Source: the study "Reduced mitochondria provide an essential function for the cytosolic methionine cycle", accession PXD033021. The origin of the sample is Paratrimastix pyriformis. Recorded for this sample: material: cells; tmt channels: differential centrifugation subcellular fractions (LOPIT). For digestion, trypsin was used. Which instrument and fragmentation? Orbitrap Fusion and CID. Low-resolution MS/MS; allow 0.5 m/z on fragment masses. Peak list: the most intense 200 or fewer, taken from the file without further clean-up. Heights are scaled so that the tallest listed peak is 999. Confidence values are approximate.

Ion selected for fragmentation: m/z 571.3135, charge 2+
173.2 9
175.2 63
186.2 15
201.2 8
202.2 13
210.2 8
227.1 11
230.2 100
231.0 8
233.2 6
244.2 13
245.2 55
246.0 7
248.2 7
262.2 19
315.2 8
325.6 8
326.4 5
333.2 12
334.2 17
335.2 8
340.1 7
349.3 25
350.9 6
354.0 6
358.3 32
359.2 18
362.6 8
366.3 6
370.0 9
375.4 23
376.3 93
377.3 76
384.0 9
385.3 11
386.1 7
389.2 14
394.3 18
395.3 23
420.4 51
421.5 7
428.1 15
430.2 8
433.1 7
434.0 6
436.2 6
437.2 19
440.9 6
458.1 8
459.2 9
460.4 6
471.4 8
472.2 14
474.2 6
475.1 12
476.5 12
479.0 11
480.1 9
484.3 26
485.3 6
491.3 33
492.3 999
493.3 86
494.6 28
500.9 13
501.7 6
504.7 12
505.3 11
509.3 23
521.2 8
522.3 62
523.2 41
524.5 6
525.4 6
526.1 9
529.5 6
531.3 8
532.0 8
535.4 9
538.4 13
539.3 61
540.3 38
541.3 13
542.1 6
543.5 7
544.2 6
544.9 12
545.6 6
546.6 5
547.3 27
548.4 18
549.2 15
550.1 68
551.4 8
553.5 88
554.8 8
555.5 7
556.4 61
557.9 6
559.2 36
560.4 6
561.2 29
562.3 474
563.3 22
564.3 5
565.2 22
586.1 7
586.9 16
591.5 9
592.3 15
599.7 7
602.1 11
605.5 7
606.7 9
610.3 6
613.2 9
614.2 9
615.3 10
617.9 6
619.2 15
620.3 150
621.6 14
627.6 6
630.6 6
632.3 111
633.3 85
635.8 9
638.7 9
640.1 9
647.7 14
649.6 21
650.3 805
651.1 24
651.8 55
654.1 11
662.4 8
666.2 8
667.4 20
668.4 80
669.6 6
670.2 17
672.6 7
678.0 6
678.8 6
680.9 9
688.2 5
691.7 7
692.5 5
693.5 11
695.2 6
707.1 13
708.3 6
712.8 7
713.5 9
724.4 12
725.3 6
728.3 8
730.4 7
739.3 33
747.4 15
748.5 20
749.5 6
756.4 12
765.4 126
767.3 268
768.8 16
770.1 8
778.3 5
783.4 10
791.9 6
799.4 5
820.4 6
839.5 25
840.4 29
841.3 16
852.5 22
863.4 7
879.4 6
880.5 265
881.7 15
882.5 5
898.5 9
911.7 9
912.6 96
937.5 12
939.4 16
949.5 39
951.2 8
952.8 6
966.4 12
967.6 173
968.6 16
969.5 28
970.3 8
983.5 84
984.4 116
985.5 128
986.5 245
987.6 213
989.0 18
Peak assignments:
y1+: 175.2
y2-NH3+: 245.2
a1+: 349.3
y3-NH3+: 358.3
y3+: 375.4
b1+: 377.3
b2+: 492.3
b2+ 13C: 493.3
y4+: 522.3
p-H2O++: 562.3
b3+: 620.3
y5+: 650.3
y6+: 765.4
b4+: 767.3
a5+: 852.5
b5+: 880.5
b6-H2O+: 949.5
b6+: 967.6
b6+ 13C: 968.6
Best candidate: (+229.16)-FDQFLSR
P(correct): 99%
Modifications: a TMT 6/10/11-plex tag on the N-terminus
Theoretical neutral mass: 1140.6130 Da
Bonds covered: 6 of 6
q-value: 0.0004
Taxon: Paratrimastix pyriformis
Precursor neutral mass: 1140.612 Da
Residues whose order the peaks leave open: none